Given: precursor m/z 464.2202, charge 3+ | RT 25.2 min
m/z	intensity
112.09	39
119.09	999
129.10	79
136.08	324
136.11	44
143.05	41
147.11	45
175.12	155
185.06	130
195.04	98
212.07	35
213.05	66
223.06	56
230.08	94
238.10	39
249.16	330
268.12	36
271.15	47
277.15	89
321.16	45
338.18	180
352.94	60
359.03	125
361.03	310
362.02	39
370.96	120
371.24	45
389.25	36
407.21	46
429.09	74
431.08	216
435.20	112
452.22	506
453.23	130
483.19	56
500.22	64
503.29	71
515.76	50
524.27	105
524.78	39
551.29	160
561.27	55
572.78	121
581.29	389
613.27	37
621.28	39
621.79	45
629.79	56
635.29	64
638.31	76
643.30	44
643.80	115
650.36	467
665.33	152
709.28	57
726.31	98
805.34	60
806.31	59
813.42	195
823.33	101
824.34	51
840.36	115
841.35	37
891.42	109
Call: DNNRPENVNYR (prob. 99%)
Formula: C56H87N21O21
Precursor error: +0.2 ppm
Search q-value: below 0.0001
Taxon: Bacillus atrophaeus
Precursor neutral mass: 1389.639 Da
Assigned peaks:
immonium R-NH3: 112.09
immonium Y: 136.08
y(1): 175.12
b(2)-H2O: 212.07
b(2)-NH3: 213.05
b(2): 230.08
internal NR: 271.15
y(2)-NH3: 321.16
y(2): 338.18
y(3)-NH3: 435.20
y(3): 452.22
b(4)-NH3: 483.19
b(4): 500.22
y(8)-NH3++: 515.76
y(8)++: 524.27
y(4): 551.29
y(9)-NH3++: 572.78
y(9)++: 581.29
y(10)-NH3++: 629.79
y(10)++: 638.31
y(5): 665.33
b(6)-NH3: 709.28
b(6): 726.31
b(7)-NH3: 823.33
b(7): 840.36
y(7): 891.42

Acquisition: Organism of origin: Bacillus atrophaeus ATCC 9372. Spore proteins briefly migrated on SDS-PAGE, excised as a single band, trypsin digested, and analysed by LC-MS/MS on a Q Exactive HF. The sample: strain: ATCC 9372; material: spores; extract: SDS-PAGE single band, trypsin digest. The protein sample was treated with trypsin for digestion. Instrument used: Q Exactive HF.